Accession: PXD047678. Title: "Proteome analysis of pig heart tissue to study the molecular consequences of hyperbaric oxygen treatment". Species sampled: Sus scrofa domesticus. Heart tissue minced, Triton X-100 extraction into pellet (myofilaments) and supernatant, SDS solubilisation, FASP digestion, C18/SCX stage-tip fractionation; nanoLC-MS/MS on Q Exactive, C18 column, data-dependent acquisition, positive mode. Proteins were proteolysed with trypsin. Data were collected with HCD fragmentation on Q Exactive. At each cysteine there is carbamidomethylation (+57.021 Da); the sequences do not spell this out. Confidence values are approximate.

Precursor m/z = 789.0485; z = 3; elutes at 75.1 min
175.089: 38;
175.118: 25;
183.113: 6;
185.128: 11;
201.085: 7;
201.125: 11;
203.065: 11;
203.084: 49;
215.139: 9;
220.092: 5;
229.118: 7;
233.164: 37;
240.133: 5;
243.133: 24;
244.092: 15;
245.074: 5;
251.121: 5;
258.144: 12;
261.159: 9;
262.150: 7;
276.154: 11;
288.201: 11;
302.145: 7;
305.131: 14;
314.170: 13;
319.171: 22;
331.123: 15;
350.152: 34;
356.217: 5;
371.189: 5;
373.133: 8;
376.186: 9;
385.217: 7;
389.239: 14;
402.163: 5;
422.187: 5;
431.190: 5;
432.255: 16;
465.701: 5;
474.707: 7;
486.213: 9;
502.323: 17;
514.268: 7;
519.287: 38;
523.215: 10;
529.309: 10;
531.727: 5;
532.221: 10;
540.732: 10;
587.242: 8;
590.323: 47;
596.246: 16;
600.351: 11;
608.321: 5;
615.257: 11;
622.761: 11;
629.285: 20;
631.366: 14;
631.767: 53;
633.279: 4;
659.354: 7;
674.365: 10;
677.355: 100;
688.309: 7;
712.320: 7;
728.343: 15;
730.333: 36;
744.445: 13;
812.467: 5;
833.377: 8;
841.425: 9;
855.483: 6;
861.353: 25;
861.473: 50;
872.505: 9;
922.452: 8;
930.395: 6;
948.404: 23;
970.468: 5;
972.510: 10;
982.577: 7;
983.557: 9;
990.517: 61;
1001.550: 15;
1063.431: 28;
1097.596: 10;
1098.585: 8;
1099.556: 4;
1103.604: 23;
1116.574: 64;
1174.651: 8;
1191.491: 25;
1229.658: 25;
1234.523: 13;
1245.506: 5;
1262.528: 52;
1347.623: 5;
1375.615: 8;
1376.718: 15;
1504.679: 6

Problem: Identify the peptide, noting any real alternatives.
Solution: RVEEDTMSDQALEALSASLGSR 0.99

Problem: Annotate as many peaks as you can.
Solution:
- 175.118: y1
- 183.113: int LS-H2O
- 185.128: int AL
- 201.085: int EA
- 201.125: int LS
- 203.065: int SD
- 215.139: int LE-CO
- 229.118: int VE
- 240.133: int SLG-H2O
- 243.133: int LE
- 244.092: int DQ
- 245.074: int ED
- 258.144: int SLG
- 262.150: y2
- 302.145: y3-NH3
- 314.170: int ALE
- 319.171: y3
- 331.123: int SDQ
- 385.217: b3
- 402.163: int SDQA
- 422.187: b7-H2O 2+
- 431.190: b7 2+
- 432.255: y4
- 465.701: b8-H2O 2+
- 474.707: b8 2+
- 519.287: y5
- 523.215: b9-H2O 2+
- 532.221: b9 2+
- 587.242: b10-H2O 2+
- 590.323: y6
- 596.246: b10 2+
- 622.761: b11-H2O 2+
- 629.285: b5
- 631.767: b11 2+
- 677.355: y7
- 688.309: b12 2+
- 712.320: b6-H2O
- 730.333: b6
- 861.473: y9
- 930.395: b8-H2O
- 948.404: b8
- 972.510: y10-H2O
- 990.517: y10
- 1063.431: b9
- 1103.604: y11
- 1191.491: b10
- 1245.506: b11-NH3
- 1262.528: b11
- 1347.623: a12
- 1375.615: b12

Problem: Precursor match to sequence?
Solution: Calculated m/z 789.0482 implies an error of +0.4 ppm.

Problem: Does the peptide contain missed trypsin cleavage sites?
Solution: Missed cleavage count: 1; located after R1.